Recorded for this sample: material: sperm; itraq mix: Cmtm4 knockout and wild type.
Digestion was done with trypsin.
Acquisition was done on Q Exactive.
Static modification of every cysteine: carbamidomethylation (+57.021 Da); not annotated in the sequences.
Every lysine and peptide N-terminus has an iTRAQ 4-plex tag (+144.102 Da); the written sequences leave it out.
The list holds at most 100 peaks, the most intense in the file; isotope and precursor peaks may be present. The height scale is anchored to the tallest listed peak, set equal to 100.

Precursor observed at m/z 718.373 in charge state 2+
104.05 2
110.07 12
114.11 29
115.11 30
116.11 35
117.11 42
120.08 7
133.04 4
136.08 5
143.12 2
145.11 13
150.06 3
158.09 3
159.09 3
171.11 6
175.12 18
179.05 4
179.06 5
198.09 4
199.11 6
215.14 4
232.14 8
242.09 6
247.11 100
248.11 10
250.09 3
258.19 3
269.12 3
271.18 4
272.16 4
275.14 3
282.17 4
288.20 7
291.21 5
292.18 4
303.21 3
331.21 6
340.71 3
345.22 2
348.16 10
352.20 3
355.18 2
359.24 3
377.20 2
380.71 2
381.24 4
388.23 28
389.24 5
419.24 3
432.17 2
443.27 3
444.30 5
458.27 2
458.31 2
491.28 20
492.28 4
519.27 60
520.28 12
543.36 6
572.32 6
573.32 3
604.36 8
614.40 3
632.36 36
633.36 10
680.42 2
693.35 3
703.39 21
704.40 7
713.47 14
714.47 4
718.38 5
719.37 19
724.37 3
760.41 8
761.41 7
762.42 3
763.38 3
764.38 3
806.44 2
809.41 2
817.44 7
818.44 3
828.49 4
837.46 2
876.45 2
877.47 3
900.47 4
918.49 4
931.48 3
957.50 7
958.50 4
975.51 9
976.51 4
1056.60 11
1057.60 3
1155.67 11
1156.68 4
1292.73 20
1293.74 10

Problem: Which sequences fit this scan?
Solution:
* SVGMIAGGTGITPM: very high, 99%

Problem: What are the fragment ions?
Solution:
Imm-M: 104.05
reporter ion: 114.11
reporter ion: 115.11
reporter ion: 116.11
reporter ion: 117.11
GI-CO internal: 143.12
whole tag: 145.11
y1: 150.06
GI internal: 171.11
TP internal: 199.11
IT internal: 215.14
b1: 232.14
y2: 247.11
y2 M+1: 248.11
TGI internal: 272.16
a2: 303.21
b2: 331.21
y3: 348.16
b3: 388.23
b3 M+1: 389.24
a4: 491.28
a4 M+1: 492.28
b4: 519.27
b4 M+1: 520.28
a5: 604.36
b5: 632.36
b5 M+1: 633.36
b6: 703.39
b6 M+1: 704.40
b7: 760.41
b7 M+1: 761.41
b7 M+2: 762.42
b8: 817.44
b8 M+1: 818.44
b9-H2O: 900.47
b9: 918.49
b10-H2O: 957.50
b10-H2O M+1: 958.50
b10: 975.51
b10 M+1: 976.51